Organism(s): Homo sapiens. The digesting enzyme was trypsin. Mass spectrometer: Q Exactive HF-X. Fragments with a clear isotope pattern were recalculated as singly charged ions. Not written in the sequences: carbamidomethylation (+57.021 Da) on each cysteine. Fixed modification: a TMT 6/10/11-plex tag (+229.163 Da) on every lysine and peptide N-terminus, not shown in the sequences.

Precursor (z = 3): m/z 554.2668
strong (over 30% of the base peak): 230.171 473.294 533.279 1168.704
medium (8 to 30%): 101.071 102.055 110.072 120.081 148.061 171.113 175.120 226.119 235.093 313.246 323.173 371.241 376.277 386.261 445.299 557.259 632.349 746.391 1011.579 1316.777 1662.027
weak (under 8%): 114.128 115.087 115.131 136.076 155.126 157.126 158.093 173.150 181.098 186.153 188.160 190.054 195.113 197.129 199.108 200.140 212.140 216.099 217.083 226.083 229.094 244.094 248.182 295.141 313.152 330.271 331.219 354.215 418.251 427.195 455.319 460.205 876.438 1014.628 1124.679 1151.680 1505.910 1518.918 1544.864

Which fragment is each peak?
101.07 = Imm-Q, 102.06 = Imm-E, 148.06 = y1, 217.08 = y2-H2O, 230.17 = whole tag, 235.09 = y2, 295.14 = internal-PQS-H2O, 313.15 = internal-PQS, 323.17 = internal-QPP, 331.22 = b1, 418.25 = b2, 460.21 = y4, 533.28 = b3, 557.26 = y5, 632.35 = b4, 746.39 = b5

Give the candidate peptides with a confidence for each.
1) TSDVNETQPPQSE - 0.99

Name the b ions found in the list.
b1, b2, b3, b4 and b5.

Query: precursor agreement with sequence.
The mass error is -0.3 ppm, as the calculated m/z is 554.2670.

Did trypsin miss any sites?
No, none.